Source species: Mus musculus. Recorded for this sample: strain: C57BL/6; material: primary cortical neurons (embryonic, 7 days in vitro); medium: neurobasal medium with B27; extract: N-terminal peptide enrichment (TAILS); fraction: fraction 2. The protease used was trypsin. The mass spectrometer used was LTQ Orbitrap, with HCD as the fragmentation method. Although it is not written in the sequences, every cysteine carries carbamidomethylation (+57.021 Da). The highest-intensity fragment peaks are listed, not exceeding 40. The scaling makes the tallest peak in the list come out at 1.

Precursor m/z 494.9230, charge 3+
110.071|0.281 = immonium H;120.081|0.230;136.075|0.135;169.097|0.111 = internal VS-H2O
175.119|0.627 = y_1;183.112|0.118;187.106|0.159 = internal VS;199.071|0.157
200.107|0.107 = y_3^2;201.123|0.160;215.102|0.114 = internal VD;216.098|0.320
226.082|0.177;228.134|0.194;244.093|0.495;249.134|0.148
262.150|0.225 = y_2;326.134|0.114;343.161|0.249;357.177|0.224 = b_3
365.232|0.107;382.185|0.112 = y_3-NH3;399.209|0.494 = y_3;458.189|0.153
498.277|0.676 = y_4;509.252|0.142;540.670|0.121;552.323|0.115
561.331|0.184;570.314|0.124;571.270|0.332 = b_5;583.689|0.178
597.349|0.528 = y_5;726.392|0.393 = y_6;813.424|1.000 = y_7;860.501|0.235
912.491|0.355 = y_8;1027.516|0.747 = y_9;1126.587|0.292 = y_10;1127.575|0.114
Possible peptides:
* VNE(me)VDVSEVVHSR | 0.30
* anything else | 0.70
Observed mass: 1481.747 Da